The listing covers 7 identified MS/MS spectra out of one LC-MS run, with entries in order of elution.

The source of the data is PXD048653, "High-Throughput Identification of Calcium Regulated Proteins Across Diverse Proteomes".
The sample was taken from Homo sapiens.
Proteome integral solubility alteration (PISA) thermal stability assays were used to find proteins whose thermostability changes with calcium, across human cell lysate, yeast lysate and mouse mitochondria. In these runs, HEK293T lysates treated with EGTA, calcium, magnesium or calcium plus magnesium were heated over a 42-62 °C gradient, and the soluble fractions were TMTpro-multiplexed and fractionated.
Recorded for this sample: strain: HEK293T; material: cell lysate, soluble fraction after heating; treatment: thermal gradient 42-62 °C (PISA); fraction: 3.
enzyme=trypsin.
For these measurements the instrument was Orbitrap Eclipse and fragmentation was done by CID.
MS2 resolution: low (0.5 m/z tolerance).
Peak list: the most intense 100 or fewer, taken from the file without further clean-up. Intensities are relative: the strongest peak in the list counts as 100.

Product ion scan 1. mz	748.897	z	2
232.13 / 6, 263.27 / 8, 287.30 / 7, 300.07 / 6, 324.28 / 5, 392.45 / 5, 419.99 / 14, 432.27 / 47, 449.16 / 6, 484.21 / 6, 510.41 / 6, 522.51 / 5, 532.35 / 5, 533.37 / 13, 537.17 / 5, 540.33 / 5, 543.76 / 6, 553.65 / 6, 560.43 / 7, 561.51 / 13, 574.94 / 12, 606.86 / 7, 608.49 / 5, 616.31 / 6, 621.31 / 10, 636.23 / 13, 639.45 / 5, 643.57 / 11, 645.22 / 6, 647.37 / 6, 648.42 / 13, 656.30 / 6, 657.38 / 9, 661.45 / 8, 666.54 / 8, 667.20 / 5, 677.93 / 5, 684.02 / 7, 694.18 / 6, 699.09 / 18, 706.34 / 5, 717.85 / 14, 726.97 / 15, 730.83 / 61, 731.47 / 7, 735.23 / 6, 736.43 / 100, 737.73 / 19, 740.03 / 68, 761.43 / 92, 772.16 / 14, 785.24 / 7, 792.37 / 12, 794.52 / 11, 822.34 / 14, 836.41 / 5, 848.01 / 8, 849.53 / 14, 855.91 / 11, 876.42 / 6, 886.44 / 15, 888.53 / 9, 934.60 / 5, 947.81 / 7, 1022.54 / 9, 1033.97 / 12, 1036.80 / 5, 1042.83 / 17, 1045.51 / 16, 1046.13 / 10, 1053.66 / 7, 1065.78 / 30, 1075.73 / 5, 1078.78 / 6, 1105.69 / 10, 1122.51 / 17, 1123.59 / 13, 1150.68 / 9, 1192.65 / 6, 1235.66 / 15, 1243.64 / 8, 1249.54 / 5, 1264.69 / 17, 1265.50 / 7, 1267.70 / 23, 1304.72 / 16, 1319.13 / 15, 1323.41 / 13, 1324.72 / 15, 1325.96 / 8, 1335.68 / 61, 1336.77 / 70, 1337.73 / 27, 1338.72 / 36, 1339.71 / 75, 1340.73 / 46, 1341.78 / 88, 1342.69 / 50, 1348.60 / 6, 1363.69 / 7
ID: [TMTpro]-STQDLSEGISR (very strong, 99%)
Chemical formula: C55[13C]7H106N16[15N]2O24 | Cleavages seen: 6 of 10 | From protein: A-kinase anchor protein 5 (AKAP5, P24588)
Ion assignments:
736.43  b4
761.43  y7
740.03  p-H2O++
432.27  y4
1122.51  b8
1304.72  b10-H2O
1235.66  b9
849.53  b5
648.42  y6
1123.59  b8 iso1
621.31  b3
876.42  y8

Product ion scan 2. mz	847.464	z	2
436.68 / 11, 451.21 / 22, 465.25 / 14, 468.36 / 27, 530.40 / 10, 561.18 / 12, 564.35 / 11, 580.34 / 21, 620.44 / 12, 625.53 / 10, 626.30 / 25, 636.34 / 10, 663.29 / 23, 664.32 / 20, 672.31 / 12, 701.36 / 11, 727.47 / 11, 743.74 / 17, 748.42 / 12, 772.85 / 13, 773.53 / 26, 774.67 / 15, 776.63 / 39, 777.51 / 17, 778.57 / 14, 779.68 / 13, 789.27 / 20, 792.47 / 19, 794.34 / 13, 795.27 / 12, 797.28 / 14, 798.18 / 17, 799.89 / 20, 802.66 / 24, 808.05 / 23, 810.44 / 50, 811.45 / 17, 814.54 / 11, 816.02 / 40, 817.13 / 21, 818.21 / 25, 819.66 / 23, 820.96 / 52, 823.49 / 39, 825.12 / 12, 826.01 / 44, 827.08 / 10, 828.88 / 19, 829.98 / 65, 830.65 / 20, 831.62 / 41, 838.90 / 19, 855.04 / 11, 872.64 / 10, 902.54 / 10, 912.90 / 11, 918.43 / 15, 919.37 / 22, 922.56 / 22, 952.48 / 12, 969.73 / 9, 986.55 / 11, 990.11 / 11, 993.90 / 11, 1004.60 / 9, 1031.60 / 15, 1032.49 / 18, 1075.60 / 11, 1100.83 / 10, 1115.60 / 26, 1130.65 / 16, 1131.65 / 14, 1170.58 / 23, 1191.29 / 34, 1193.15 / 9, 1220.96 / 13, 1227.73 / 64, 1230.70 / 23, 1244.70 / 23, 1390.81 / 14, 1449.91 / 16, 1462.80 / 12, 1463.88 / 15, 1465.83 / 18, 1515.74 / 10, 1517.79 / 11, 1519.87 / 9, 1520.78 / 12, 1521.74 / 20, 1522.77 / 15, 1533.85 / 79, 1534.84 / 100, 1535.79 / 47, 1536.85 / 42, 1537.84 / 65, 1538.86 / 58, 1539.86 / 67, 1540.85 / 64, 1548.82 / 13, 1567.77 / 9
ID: [TMTpro]-C[Carbamidomethyl]VVIGLQSTGEAR (strong, 90%)
Chemical formula: C65[13C]7H125N19[15N]2O23S | Cleavages seen: 6 of 12
Ion assignments:
776.63  b4
1244.70  b9-H2O
663.29  b3
777.51  b4 iso1
1130.65  y11
1031.60  y10
918.43  y9
1131.65  y11 iso1
465.25  b1
748.42  y7 or a4
620.44  y6
564.35  b2
1519.87  b12

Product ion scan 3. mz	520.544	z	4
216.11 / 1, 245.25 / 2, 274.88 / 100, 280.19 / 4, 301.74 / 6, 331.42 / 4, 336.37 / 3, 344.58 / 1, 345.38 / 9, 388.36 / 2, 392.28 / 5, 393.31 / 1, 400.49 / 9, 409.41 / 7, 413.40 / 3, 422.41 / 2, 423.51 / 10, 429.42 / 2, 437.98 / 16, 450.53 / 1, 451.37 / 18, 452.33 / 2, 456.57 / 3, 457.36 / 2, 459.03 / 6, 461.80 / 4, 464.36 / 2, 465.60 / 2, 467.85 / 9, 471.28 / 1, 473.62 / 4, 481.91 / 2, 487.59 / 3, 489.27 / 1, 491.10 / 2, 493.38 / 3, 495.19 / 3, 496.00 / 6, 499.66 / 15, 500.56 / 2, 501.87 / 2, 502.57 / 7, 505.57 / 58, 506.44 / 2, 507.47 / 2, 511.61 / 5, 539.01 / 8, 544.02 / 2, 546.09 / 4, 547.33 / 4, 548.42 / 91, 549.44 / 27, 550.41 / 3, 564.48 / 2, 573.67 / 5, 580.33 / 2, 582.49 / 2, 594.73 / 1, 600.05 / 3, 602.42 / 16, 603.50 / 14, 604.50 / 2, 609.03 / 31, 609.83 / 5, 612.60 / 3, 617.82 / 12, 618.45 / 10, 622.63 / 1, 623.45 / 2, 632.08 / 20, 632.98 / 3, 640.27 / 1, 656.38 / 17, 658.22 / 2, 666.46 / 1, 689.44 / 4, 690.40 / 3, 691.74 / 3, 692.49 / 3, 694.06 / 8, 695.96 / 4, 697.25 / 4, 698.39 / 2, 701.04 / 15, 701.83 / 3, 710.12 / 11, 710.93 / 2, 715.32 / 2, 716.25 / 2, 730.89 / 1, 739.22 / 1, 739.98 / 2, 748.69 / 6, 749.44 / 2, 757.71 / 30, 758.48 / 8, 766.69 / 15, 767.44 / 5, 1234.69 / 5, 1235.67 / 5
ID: [TMTpro]-SPLSQGDSSAPSLPK[TMTpro] (very strong, 99%)
Chemical formula: C78[13C]14H153N19[15N]4O30 | Cleavages seen: 13 of 14 | From protein: CREB-binding protein (CREBBP, Q92793)
Ion assignments:
274.88  y2++
548.42  y2
609.03  b10-H2O++
757.71  b13-H2O++
549.44  y2 iso1
632.08  y10++
451.37  y1
602.42  b3
437.98  b6++
766.69  b13++
701.04  b12-H2O++
617.82  b10++
710.12  b12++
423.51  y5++
345.38  b4++
539.01  b8++
502.57  y7++
748.69  y4
1234.69  b10
1235.67  b10 iso1
392.28  b1
689.44  b4
695.96  y11++
546.09  y8++
690.40  b4 iso1
452.33  y1 iso1
582.49  b9++
393.31  b1 iso1

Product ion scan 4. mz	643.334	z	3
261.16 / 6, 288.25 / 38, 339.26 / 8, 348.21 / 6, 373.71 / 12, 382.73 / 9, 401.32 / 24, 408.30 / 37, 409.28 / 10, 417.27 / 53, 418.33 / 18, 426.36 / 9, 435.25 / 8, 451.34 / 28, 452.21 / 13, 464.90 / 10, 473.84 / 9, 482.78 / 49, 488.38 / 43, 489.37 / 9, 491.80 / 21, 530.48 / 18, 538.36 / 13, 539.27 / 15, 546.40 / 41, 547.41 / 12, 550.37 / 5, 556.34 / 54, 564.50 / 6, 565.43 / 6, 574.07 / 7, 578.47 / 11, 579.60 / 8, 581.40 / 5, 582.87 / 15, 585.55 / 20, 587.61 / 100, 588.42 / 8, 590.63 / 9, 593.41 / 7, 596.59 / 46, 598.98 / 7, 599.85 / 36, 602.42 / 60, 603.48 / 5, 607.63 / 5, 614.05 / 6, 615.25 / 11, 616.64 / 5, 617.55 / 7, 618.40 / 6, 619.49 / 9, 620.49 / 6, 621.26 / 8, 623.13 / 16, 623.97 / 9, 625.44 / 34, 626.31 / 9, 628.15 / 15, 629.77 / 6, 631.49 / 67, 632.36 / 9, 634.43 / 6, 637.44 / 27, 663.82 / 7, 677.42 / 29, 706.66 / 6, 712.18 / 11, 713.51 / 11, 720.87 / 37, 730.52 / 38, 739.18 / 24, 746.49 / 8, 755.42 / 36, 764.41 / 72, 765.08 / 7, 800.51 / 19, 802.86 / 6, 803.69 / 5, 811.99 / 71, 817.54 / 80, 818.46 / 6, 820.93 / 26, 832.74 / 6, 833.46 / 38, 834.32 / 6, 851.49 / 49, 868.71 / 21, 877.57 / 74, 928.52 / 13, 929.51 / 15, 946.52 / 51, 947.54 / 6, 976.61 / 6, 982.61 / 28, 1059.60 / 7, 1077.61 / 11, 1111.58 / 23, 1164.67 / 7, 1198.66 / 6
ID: [TMTpro]-IQMSSMESQNSLLR (very strong, 99%)
Chemical formula: C73[13C]7H139N21[15N]2O27S2 | Cleavages seen: 12 of 13 | From protein: TATA element modulatory factor (TMF1, P82094)
Ion assignments:
817.54  y7
877.57  b13++
764.41  b11++ or b4
811.99  b12-H2O++
602.42  y5
556.34  b7++
946.52  y8
851.49  b5
488.38  y4
546.40  b2
730.52  y6
288.25  y2
833.46  b5-H2O
720.87  b10++
599.85  b8++
677.42  b3
982.61  b6
637.44  p-H2O+++
820.93  b12++
401.32  y3
1111.58  b7
868.71  b13-H2O++
800.51  y7-NH3
530.48  y9-H2O++
539.27  y9++
582.87  y10++
929.51  y8-NH3
928.52  y8-H2O
547.41  b2 iso1
1077.61  y9
464.90  y8-H2O++
473.84  y8++
489.37  y4 iso1
746.49  b4-H2O
1164.67  y10
663.82  b9++
1059.60  y9-H2O
818.46  y7 iso1
947.54  y8 iso1
834.32  b5-H2O iso1
1198.66  b8
603.48  y5 iso1

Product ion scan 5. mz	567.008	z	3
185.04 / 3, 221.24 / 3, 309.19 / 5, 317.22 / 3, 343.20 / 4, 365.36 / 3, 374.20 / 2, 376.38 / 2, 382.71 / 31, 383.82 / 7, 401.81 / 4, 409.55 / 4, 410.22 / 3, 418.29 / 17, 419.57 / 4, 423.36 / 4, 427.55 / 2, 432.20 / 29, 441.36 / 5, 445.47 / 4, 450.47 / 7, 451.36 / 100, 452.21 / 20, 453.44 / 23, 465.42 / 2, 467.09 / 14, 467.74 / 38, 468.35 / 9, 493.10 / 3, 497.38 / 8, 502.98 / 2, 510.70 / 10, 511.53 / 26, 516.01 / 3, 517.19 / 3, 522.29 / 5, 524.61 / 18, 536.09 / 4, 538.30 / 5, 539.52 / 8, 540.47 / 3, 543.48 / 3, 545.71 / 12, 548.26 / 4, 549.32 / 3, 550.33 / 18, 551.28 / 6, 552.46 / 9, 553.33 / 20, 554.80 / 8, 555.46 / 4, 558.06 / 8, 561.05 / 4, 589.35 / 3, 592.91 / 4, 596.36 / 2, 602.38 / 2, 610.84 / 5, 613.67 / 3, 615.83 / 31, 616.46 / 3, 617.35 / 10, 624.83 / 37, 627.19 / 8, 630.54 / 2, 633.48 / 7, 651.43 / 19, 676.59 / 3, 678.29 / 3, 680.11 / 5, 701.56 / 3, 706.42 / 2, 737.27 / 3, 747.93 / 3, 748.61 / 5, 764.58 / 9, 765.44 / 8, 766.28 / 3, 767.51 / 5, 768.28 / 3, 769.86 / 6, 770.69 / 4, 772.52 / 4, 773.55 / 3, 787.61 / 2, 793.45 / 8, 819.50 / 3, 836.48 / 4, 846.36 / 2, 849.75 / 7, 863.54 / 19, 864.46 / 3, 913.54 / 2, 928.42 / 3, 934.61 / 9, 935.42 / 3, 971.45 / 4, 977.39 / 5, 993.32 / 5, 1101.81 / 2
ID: [TMTpro]-AIQM[Oxidation]VANSLK[TMTpro] (very strong, 99%)
Chemical formula: C62[13C]14H133N15[15N]4O21S | Cleavages seen: 7 of 9 | From protein: RAC-beta serine/threonine-protein kinase (AKT2, P31751)
Ion assignments:
451.36  y1
467.74  b6++
624.83  b9++
615.83  b9-H2O++
382.71  b4++
432.20  b5++
452.21  y1 iso1
651.43  y3
863.54  b5
617.35  b3
764.58  b4
934.61  b6
633.48  y3-H2O
836.48  y5
935.42  b6 iso1
864.46  b5 iso1
376.38  b1

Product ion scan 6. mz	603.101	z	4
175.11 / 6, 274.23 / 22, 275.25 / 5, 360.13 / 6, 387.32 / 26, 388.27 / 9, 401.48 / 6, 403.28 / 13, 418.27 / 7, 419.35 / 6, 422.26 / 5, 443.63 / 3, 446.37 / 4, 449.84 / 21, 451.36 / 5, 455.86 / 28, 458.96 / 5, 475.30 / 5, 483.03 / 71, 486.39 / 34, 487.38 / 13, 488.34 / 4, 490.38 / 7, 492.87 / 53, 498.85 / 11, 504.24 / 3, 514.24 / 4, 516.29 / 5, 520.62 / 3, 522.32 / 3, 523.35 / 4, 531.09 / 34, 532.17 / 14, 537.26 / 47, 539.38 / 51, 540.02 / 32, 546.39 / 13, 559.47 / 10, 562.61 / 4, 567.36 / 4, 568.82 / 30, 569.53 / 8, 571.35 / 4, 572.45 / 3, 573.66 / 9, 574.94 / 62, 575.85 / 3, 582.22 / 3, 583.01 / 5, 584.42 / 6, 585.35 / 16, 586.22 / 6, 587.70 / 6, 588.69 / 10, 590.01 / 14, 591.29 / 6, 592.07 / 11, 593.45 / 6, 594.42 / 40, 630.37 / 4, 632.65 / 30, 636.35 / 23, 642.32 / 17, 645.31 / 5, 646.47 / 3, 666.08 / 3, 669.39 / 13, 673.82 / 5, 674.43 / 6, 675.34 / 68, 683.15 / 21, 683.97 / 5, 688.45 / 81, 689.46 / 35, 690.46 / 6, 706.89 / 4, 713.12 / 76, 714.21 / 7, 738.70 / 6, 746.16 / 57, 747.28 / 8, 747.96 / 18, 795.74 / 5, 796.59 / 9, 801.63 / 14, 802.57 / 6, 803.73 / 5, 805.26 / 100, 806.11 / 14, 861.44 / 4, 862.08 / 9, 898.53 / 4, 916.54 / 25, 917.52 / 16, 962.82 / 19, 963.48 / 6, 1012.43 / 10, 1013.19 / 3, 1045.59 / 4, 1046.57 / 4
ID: [TMTpro]-NLK[TMTpro]LEGTEDLSDVLVR (very strong, 99%)
Chemical formula: C93[13C]14H183N23[15N]4O34 | Cleavages seen: 11 of 15 | From protein: Condensin complex subunit 2 (NCAPH, Q15003)
Ion assignments:
805.26  b9++
688.45  y6
483.03  b3++
539.38  b4++
689.46  y6 iso1
486.39  y4
632.65  b6++
387.32  y3
916.54  y8
274.23  y2
449.84  y8-H2O++
683.15  b7++
962.82  b12++
917.52  y8 iso1
801.63  y7
487.38  y4 iso1
1012.43  b13++
388.27  y3 iso1
584.42  y5-NH3
175.11  y1
802.57  y7 iso1
458.96  y8++
523.35  y9++
1045.59  y9

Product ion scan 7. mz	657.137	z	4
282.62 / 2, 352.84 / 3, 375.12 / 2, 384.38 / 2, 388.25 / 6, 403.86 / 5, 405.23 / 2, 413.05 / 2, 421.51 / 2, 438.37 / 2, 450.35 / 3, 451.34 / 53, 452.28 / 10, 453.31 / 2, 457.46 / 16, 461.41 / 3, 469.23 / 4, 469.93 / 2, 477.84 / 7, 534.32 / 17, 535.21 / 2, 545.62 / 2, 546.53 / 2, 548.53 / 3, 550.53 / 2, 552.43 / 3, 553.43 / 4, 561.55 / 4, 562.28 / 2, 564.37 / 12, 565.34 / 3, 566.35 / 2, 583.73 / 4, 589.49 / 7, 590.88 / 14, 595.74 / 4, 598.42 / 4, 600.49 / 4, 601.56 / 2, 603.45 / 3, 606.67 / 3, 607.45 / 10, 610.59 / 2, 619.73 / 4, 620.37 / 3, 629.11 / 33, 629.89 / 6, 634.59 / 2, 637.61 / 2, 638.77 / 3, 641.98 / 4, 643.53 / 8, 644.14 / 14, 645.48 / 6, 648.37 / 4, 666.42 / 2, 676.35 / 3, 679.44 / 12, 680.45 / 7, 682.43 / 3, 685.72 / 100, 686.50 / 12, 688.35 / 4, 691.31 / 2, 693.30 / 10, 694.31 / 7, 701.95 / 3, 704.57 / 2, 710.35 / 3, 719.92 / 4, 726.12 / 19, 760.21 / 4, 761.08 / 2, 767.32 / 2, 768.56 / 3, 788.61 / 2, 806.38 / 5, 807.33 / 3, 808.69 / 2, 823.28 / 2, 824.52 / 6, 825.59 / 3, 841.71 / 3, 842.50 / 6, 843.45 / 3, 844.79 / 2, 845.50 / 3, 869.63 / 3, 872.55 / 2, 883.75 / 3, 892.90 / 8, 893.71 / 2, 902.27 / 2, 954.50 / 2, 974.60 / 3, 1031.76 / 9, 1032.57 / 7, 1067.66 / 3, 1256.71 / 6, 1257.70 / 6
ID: [TMTpro]-FTLTGLK[TMTpro]PDTTYDIK[TMTpro] (very strong, 99%)
Chemical formula: C103[13C]21H200N20[15N]6O34 | Cleavages seen: 7 of 14 | From protein: Receptor-type tyrosine-protein phosphatase F (PTPRF, P10586)
Ion assignments:
685.72  b7++
451.34  y1
629.11  y8++
679.44  y3
564.37  y2
1031.76  b13++
1256.71  y8
842.50  y4
553.43  b2
565.34  y2 iso1
843.45  y4 iso1
666.42  b3